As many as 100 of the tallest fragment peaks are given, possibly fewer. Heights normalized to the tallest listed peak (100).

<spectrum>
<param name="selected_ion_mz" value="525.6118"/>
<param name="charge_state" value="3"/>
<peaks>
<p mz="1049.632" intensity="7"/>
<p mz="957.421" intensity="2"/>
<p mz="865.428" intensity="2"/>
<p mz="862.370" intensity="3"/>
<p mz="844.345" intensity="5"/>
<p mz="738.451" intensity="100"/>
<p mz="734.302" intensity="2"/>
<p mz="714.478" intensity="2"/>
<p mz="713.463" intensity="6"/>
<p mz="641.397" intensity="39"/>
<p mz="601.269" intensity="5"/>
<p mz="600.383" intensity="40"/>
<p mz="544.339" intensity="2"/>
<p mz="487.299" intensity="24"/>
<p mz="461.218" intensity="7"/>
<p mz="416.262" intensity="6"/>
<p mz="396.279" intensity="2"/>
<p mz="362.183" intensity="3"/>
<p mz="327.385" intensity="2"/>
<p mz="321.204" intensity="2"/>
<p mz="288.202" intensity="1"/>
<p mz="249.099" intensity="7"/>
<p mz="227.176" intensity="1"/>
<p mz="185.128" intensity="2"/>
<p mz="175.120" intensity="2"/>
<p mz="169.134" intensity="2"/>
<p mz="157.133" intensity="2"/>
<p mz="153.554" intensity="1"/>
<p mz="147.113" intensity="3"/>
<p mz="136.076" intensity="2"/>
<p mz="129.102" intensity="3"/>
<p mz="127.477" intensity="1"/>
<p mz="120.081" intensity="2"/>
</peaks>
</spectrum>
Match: EMKTEDQILAQLR (very high, 99%)
Monoisotopic mass: 1573.8134 Da
Explained intensity: 33%
Bond coverage: 7 of 12
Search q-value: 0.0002
Observed mass: 1573.814 Da
Order taken from the database: E1-D6
Identified fragments: 175.120: y1 | 288.202: y2 | 416.262: y3 | 487.299: y4 | 600.383: y5 | 601.269: b5-H2O | 713.463: y6 | 734.302: b6 | 844.345: b7-H2O | 862.370: b7 | 957.421: b8-H2O

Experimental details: Species in the dataset: Spodoptera frugiperda and Trichoplusia ni. Recorded for this sample: strain: High Five; material: cells; extract: tryptic peptides, high pH reversed-phase prefractionated; method: MaxQuant Andromeda peak list, HCD FTMS. Proteins were cut into peptides with trypsin. Note that fragments of known charge are reported as if singly charged.